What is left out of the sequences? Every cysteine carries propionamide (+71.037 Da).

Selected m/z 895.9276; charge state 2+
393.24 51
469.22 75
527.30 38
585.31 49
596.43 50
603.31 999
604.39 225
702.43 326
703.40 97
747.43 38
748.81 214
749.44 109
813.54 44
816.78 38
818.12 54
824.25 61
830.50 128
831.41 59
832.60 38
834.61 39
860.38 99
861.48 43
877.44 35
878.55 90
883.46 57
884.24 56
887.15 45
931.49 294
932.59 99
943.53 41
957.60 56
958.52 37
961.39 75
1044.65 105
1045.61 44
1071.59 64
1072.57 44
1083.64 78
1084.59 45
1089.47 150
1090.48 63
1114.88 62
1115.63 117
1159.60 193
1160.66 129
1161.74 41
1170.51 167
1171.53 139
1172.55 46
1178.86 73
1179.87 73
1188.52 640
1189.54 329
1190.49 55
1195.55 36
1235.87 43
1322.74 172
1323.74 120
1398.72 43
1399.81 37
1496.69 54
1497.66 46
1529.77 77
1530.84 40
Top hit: FFCYDLTQVPLMDK
Match probability: 99%
Mods: only the fixed ones | Molecular formula: C83H123N17O23S2 | Calculated mass: 1789.8419 Da | Error: -0.7 ppm | Matched intensity: 76% | Observed mass: 1789.841 Da
Peaks accounted for:
mz,ion
393.24,y3
469.22,b3
585.31,y5-18
603.31,y5
604.39,y5+i
702.43,y6
703.40,y6+i
747.43,b5
748.81,y12(2+)
830.50,y7
831.41,y7+i
860.38,b6
861.48,b6+i
931.49,y8
932.59,y8+i
943.53,b7-18
961.39,b7
1044.65,y9
1045.61,y9+i
1071.59,b8-18
1089.47,b8
1090.48,b8+i
1159.60,y10
1160.66,y10+i
1170.51,b9-18
1188.52,b9
1189.54,b9+i
1322.74,y11
1323.74,y11+i
1398.72,b11
1399.81,b11+i
1496.69,y12
1497.66,y12+i
1529.77,b12
1530.84,b12+i

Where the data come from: Differential ultracentrifugation (10 000 S and 100 S), protein extraction, SDS-PAGE with 10 slices per lane, in-gel trypsin digestion, C18 ZipTip cleanup, Easy-nLC II nano-HPLC with LTQ Orbitrap Velos MS/MS. Conditions of this sample: run type: fraction series; organism: Methanosaeta and Candidatus Velamenicoccus archaeovorus (enrichment culture); material: cells; medium: methanogenic medium with limonene as carbon source; extract: 10 000 S pellet (10kS cells); fraction: gel slice 02. Digestion of the proteins employed trypsin. Peptides were fragmented with CID and the spectra were recorded on LTQ Orbitrap Velos. MS2 resolution: low (0.5 m/z tolerance).